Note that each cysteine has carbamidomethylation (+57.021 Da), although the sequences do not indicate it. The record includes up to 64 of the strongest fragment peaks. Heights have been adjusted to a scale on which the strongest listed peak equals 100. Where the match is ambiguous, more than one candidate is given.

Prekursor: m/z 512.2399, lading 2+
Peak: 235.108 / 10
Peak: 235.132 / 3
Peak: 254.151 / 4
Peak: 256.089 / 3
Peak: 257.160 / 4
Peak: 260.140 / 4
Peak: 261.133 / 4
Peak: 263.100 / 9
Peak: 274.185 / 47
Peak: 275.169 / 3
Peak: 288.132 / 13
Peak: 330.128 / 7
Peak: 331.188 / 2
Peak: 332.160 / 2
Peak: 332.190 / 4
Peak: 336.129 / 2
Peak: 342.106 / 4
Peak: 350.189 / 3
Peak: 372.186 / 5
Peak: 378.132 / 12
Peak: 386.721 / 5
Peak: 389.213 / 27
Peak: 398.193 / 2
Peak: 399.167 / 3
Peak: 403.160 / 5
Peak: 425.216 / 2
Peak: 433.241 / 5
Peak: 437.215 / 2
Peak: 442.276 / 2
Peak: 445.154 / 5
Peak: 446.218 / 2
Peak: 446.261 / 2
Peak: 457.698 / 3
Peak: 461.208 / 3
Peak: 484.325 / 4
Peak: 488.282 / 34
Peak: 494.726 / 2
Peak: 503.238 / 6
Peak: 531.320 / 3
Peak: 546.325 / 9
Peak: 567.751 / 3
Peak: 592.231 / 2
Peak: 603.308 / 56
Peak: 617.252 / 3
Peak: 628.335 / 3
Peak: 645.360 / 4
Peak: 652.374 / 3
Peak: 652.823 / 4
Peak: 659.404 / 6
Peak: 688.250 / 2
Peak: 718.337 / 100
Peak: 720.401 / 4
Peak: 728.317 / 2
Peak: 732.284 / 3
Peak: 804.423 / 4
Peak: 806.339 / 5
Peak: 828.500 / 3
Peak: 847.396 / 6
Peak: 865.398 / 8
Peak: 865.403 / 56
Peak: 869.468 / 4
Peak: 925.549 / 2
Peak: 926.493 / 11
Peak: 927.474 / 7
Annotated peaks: y2+ (274.185), y3+ (389.213), y4+ (488.282), y5+ (603.308), y6+ (718.337), y7+ (865.403), y2-NH3+ (257.160), y3-NH3+ (372.186), y7-H2O+ (847.396), b3-H2O+ (288.132), b4-H2O+ (403.160), b6-H2O+ (617.252), b7-H2O+ (732.284), p-H2O++ (503.238), internal-FD-CO (235.108), internal-FD (263.100), internal-DDV (330.128), internal-FDD (378.132), internal-DDVD (445.154)
Top hit: GTFDDVDVR, probability 0.99
Molecular formula: C43H66N12O17 | Share of listed intensity explained: 71% | Bond coverage: 6 of 8 | Protein match: TonB-dependent receptor (CCNA_00451, A0A0H3C3S0) | Precursor neutral mass: 1022.465 Da

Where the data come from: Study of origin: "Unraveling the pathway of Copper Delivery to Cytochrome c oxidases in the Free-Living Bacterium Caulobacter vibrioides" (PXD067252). The sample analysed here came from Caulobacter vibrioides NA1000. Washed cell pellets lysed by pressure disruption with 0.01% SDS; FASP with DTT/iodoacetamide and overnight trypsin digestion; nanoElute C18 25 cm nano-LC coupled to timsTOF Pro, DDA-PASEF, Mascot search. Sample conditions: strain: NA1000; material: whole cells. The sample was digested using trypsin. Spectra were acquired on timsTOF Pro.